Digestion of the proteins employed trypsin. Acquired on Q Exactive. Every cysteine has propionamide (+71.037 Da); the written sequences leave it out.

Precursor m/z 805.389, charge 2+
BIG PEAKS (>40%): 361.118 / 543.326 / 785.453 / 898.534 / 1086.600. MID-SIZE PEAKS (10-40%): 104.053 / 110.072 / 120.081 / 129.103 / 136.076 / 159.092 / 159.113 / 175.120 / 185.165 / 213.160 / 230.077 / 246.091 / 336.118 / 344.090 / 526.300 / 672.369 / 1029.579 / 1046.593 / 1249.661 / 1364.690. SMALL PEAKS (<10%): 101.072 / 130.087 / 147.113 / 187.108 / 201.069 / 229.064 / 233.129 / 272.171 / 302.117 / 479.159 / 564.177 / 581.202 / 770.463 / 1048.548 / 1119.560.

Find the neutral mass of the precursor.
Take the m/z, subtract 1.00728, multiply what remains by 2, and you get 1608.763 Da.

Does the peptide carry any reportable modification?
No, none.

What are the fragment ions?
imm(M) at 104.053; imm(Y) at 136.076; y1 at 175.120; b2-17 at 229.064; internal ND at 230.077; b2 at 246.091; internal DYG at 336.118; b3-17 at 344.090; b3 at 361.118; y5-17 at 526.300; y5 at 543.326; b5-17 at 564.177; b5 at 581.202; y6 at 672.369; y7 at 785.453; y8 at 898.534; y9 at 1029.579; y10 at 1086.600; y11 at 1249.661; y12 at 1364.690

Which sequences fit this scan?
MNDYGMIIEPGTLR
ID confidence: 99%

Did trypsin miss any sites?
Zero.

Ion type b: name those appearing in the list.
b2, b3 and b5.

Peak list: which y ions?
y1, y5, y6, y7, y8, y9, y10, y11 and y12.

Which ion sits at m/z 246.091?
The m/z 246.091 peak is b2, meaning the first 2 residues (MN), charge 1+.